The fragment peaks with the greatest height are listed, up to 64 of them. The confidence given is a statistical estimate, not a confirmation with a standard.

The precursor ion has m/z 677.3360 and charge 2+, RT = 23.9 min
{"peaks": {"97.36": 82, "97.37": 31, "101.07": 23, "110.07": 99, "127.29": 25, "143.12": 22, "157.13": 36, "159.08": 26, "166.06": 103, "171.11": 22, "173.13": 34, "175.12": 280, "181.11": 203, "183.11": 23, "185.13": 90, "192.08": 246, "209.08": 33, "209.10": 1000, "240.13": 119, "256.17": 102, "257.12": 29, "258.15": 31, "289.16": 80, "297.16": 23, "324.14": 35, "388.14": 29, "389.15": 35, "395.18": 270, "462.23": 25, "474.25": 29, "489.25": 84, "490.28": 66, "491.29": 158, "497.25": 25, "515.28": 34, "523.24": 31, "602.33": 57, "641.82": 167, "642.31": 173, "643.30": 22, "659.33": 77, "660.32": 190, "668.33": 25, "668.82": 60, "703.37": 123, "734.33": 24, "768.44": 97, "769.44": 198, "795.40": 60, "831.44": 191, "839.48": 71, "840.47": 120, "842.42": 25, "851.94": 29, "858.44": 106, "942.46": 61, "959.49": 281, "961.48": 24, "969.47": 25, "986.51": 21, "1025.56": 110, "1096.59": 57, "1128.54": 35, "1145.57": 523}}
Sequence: AHWQQTIAENR
How sure: very strong
Runners-up: none found
Mods: none; Chemical formula: C58H88N20O18; Error: -0.8 ppm; Cleavages seen: 9 of 10; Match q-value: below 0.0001; Organism: Paracoccus denitrificans; Stretches of unproven order: A8-E9
Matched peaks: 175.12 y1; 289.16 y2; 489.25 y4; 602.33 y5; 703.37 y6; 831.44 y7; 959.49 y8; 1145.57 y9; 641.82 y10(2+); 209.10 b2; 395.18 b3; 523.24 b4; 942.46 y8-NH3; 1128.54 y9-NH3; 734.33 b6-H2O; 181.11 a2; 668.33 parent-H2O(2+); 668.82 parent-NH3(2+); 157.13 int. IA-CO; 185.13 int. IA; 257.12 int. QQ; 324.14 int. HW; 101.07 immonium Q; 110.07 immonium H; 642.31 y10(2+) 13C

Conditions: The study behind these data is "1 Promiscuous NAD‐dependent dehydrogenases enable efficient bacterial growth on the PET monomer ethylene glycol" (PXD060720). In terms of species, the sample is from Paracoccus denitrificans SD1. Conditions of this sample: material: cells. Enzymatic digestion was performed using trypsin. The fragmentation method was HCD, and the measurements were made on Orbitrap Exploris 480.